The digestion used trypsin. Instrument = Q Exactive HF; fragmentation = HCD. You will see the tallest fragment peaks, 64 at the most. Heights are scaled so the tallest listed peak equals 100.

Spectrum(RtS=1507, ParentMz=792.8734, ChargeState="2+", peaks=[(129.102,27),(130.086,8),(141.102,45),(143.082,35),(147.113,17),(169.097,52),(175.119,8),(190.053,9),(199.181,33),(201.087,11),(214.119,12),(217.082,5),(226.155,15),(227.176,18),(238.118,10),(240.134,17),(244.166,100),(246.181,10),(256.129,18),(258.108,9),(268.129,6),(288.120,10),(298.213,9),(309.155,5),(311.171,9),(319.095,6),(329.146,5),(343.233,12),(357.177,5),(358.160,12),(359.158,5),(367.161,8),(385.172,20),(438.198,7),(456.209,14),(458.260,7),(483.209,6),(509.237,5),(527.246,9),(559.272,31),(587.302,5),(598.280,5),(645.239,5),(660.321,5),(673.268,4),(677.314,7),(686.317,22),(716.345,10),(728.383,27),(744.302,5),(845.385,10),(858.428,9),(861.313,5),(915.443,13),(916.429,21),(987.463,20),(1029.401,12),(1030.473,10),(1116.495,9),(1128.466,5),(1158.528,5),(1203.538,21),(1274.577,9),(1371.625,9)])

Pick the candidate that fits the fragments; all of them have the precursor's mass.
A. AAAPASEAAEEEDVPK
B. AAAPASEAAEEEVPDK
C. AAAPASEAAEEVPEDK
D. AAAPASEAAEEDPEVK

The answer is A, AAAPASEAAEEEDVPK.

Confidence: high
Fragment matches: 244.17 = y2, 143.08 = b2, 129.10 = y1-H2O, 686.32 = y13(2+), 1203.54 = y11, 916.43 = y8, 385.17 = internal-PASE, 987.46 = y9, 256.13 = internal-PAS, 147.11 = y1, 240.13 = internal-AAP, 226.16 = y2-H2O, 456.21 = internal-PASEA, 214.12 = b3, 343.23 = y3, 845.39 = y7, 716.35 = y6, 238.12 = internal-PAS-H2O, 288.12 = internal-ASE, 1274.58 = y12, 527.25 = internal-PASEAA, 1371.63 = y13, 311.17 = b4, 1116.50 = y10, 130.09 = y1-NH3, 677.31 = y13-H2O(2+), 458.26 = y4, 598.28 = b7, 587.30 = y5, 359.16 = internal-ASEA